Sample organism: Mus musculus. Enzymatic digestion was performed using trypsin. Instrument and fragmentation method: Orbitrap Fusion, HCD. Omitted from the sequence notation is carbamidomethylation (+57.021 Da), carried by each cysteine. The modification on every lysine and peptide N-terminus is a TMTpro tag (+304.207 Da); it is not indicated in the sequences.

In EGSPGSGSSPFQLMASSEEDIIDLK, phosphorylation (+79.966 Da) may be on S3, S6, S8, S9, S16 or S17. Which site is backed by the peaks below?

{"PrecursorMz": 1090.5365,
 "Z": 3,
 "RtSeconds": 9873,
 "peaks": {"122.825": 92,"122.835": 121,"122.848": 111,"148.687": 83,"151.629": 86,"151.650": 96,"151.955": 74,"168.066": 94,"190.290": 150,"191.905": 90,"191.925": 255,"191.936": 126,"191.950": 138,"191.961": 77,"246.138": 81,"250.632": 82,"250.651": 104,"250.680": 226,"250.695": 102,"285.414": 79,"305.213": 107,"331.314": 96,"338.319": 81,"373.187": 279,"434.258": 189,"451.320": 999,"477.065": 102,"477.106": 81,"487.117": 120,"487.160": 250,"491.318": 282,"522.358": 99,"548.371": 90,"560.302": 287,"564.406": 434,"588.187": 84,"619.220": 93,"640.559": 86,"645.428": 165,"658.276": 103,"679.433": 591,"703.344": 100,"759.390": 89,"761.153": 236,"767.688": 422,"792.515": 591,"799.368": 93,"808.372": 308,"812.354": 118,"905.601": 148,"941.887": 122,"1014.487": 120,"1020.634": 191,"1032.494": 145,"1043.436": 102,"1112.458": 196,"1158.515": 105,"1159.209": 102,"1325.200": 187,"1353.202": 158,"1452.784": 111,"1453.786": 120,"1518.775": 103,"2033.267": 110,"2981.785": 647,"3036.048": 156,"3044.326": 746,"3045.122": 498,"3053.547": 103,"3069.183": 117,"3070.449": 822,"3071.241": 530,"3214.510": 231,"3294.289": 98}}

The ion evidence from b3+ at 658.276 and b5+ at 812.354 matches a modified S3 and not a modification on S6. The assignment to S3 agrees with b3+ at 658.276 and b5+ at 812.354, while the assignment to S8 does not. There is a fit between b3+ at 658.276, b5+ at 812.354 and b8+ at 1043.436 and S3, and none between b3+ at 658.276, b5+ at 812.354 and b8+ at 1043.436 and S9. The modification resides on S3; written in full, EGS[+79.9663]PGSGSSPFQLMASSEEDIIDLK.

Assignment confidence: secure
Marked peaks: tag ion at 305.213 | internal-PFQ at 373.187 | b1+ at 434.258 | y1+ at 451.320 | b3-H3PO4+ at 560.302 | y2+ at 564.406 | b3+ at 658.276 | y3+ at 679.433 | y4+ at 792.515 | b5+ at 812.354 | y5+ at 905.601 | y6+ at 1020.634 | b9-H3PO4+ at 1032.494 | b8+ at 1043.436 | b9-H2O+ at 1112.458 | y10+ at 1452.784 | y10+ iso1 at 1453.786